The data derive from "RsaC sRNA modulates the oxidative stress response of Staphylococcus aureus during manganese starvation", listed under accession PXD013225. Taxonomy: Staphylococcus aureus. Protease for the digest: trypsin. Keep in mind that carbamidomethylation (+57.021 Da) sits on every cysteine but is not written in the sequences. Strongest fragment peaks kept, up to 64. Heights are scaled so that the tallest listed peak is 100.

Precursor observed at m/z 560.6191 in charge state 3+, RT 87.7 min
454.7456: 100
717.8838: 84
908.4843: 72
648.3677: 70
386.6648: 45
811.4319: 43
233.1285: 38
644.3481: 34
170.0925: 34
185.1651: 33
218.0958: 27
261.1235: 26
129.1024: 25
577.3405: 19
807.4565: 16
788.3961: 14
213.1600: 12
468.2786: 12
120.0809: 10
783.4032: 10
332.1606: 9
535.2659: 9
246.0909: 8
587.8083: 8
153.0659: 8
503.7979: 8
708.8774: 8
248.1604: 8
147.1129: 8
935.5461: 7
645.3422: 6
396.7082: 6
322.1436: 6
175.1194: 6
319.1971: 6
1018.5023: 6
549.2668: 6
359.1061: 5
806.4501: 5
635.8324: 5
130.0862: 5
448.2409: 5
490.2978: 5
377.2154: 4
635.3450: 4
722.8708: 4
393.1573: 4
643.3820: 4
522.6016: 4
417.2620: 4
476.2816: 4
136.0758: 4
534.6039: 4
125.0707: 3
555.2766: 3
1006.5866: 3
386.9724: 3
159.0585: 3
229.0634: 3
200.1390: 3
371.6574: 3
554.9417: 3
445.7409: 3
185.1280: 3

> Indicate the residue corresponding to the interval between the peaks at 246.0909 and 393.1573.
Measured gap 147.0664 versus residue mass 147.0684: a match to phenylalanine (F).

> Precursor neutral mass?
1678.835 Da = 3 × (m/z − 1.00728).

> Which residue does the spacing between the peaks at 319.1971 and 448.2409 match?
The separation is 129.0438, consistent with glutamate (E) at residue mass 129.0426.

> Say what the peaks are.
147.1129 y1; 248.1604 y2; 319.1971 y3; 448.2409 y4; 396.7082 y7^2; 1018.5023 y9; 587.8083 y10^2; 644.3481 y11^2; 717.8838 y12^2; 783.4032 y13^2; 522.6016 y13^3; 246.0909 b2; 393.1573 b3; 129.1024 y1-H2O; 130.0862 y1-NH3; 635.3450 y11-H2O^2; 635.8324 y11-NH3^2; 708.8774 y12-H2O^2; 229.0634 b2-NH3; 218.0958 a2; 554.9417 precursor-NH3^3; 417.2620 internal-FIR; 120.0809 immonium F; 555.2766 precursor-NH3^3 13C

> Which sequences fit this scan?
NMFIRPESKEEATK
Posterior probability: 99%
Likely interfering peptide: VLPYASITTR, charge 2, m/z 560.82; its peaks: 175.1194 y1; 213.1600 b2; 377.2154 y3; 490.2978 y4; 648.3677 y6; 811.4319 y7; 908.4843 y8